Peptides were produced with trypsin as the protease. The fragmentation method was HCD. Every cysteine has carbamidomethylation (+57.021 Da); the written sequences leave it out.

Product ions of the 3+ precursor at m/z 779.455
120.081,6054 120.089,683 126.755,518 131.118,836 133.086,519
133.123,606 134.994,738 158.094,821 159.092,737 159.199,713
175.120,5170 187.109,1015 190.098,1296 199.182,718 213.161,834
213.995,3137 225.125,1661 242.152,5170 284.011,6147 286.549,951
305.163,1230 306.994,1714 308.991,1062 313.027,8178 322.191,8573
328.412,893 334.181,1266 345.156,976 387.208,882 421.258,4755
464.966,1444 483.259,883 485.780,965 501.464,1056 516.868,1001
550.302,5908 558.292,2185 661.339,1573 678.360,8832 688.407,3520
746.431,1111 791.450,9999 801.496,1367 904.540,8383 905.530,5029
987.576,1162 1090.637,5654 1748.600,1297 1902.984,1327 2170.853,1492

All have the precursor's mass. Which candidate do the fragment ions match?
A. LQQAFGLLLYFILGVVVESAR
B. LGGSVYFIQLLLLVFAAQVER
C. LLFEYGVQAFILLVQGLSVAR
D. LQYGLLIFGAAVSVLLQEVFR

The answer is D, LQYGLLIFGAAVSVLLQEVFR. Count of matched b and y ions: 2 for A, 1 for B, 1 for C and 11 for D.

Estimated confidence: very high
Annotation: 175.120 is y1 +R | 322.191 is y2 +F | 421.258 is y3 +V | 550.302 is y4 +E | 678.360 is y5 +Q | 791.450 is y6 +L | 904.540 is y7 +L | 1090.637 is y9 +SV | 242.152 is b2 +LQ | 688.407 is b6 | 801.496 is b7 +I | 158.094 is y1-NH3 | 305.163 is y2-NH3 | 661.339 is y5-NH3 | 225.125 is b2-NH3 | 387.208 is b3-H2O | 558.292 is b5-NH3 | 987.576 is b9-H2O | 187.109 is VS internal | 213.161 is VL internal | 334.181 is YGL internal | 120.081 is imm(F)